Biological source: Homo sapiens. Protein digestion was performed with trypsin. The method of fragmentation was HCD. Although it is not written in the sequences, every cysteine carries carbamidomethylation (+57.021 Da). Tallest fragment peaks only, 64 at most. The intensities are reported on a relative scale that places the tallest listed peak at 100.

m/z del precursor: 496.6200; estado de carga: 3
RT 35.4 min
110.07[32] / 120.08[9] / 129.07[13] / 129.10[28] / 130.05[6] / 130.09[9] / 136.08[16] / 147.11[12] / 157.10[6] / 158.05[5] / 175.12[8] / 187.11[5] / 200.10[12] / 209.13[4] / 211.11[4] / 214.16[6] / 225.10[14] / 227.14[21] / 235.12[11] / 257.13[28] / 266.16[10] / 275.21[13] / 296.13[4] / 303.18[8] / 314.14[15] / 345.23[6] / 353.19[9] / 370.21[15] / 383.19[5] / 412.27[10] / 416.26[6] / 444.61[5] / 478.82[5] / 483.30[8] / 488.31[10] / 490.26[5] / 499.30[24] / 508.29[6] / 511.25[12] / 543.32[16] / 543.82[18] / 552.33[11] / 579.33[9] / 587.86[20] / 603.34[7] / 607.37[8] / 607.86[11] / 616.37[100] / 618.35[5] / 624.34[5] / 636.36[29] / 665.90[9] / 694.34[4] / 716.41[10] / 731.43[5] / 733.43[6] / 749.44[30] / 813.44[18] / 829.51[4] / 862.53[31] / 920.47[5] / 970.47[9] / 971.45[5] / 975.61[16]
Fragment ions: 147.11 -> y1, 275.21 -> y2, 412.27 -> y3, 499.30 -> y4, 636.36 -> y5, 749.44 -> y6, 862.53 -> y7, 975.61 -> y8, 488.31 -> y8^2+, 552.33 -> y9^2+, 587.86 -> y10^2+, 616.37 -> y11^2+, 665.90 -> y12^2+, 158.05 -> b1, 314.14 -> b3, 129.10 -> y1-H2O, 130.09 -> y1-NH3, 618.35 -> y5-H2O, 731.43 -> y6-H2O, 543.82 -> y9-NH3^2+, 607.37 -> y11-H2O^2+, 296.13 -> b3-H2O, 130.05 -> a1, 129.07 -> GA internal, 157.10 -> VG internal, 200.10 -> AQ internal, 225.10 -> HS internal, 257.13 -> GAQ internal, 266.16 -> HK internal, 353.19 -> SHK internal, 370.21 -> GAQI internal, 490.26 -> HSHK internal, 110.07 -> imm(H), 607.86 -> y11-H2O^2+ isotope
Putative IDs:
1) [Acetyl]-DVGAQILLHSHKK	fairly high
PTMs: acetylation on the N-terminus
Precursor error: +8.4 ppm
Explained intensity: 70%
Neutral mass: 1486.838 Da